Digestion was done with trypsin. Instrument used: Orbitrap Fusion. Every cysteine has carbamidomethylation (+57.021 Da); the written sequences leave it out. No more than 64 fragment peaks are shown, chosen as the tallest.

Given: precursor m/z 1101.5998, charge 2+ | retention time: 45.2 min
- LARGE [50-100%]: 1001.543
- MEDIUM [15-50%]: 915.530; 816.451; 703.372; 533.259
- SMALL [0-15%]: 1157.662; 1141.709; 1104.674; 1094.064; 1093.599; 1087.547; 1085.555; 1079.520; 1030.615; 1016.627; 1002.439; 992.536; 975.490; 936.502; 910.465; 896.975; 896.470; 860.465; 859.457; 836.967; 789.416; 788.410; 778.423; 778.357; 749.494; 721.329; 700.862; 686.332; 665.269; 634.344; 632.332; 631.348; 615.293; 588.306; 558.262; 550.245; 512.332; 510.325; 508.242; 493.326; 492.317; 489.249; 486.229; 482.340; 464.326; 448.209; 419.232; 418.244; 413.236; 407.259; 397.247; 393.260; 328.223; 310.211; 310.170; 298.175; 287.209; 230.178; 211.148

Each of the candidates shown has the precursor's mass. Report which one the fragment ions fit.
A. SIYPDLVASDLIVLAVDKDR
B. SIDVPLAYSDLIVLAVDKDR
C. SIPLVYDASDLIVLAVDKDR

Candidate C: SIPLVYDASDLIVLAVDKDR. b and y ions matched in the spectrum: 10 for A, 10 for B and 13 for C.

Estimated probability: 99%
Identified fragments: 1001.54 [y18^2+] | 816.45 [y7] | 703.37 [y6] | 915.53 [y8] | 533.26 [y4] | 896.98 [y16^2+ 13C] | 632.33 [y5] | 510.33 [b5] | 298.18 [b3] | 418.24 [y3] | 896.47 [y16^2+] | 992.54 [y18-H2O^2+] | 310.21 [int(PLV)] | 788.41 [b7] | 1141.71 [y10] | 686.33 [y6-NH3] | 492.32 [b5-H2O] | 859.46 [b8]